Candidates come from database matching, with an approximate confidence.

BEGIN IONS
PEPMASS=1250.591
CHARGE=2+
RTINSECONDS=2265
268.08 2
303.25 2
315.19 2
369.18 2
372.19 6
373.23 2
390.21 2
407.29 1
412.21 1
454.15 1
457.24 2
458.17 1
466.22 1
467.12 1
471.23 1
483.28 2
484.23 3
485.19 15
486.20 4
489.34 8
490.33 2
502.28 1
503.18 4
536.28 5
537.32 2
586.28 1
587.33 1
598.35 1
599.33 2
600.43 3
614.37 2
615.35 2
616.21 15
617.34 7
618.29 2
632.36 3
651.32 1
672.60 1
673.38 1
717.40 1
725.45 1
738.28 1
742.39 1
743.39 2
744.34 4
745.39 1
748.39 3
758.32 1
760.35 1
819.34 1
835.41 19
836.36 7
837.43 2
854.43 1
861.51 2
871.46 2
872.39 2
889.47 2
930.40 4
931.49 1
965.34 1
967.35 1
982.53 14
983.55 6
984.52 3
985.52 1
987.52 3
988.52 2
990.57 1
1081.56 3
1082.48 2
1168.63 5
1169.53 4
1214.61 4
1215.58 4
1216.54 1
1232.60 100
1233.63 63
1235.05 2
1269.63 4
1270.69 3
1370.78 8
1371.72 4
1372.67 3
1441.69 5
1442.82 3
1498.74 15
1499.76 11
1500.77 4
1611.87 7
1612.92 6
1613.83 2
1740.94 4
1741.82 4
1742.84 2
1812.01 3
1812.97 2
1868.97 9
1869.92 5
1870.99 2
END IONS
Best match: ATITNMGAELGATTSVFPSDEMTR [99%]
Formula: C104H170N28O39S2
Calculated mass: 2499.1621 Da
Share of listed intensity explained: 35%
Backbone bonds with an ion: 13 of 23
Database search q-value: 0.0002
Neutral mass: 2499.167 Da
Residues whose order the peaks leave open: A1-M6, P18-D20, E21-R24
Peak labels: y7 835.41; y14 1498.74; y8 982.53; y14 13C 1499.76; y18 1868.97; y12 1370.78; y15 1611.87; y7 13C 836.36; y15 13C 1612.92; y8 13C 983.55; y18 13C 1869.92; y10 1168.63; y4 536.28; y13 1441.69; y16 13C 1741.82; y16 1740.94; y11 1269.63; b13-NH3 1214.61; y12 13C 1371.72; y10 13C 1169.53; y17 1812.01; y9 1081.56; b6 632.36; b5-NH3 484.23; y13 13C 1442.82; y11 13C 1270.69; b6-NH3 615.35; b9-NH3 872.39; a9 861.51; b9-H2O 871.46; y9 13C 1082.48; y4 13C 537.32; y17 13C 1812.97

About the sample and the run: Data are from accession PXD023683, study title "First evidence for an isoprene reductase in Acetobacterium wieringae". Experimental condition: organism: enrichment culture (Acetobacterium wieringae and Comamonas sp.); material: cells; medium: H2/bicarbonate minimal medium; treatment: no isoprene; time: 10 days. The protease here was trypsin. Instrument used: Orbitrap Fusion Lumos. Fragmentation used: HCD. Expect fragment mass errors of up to 0.5 m/z.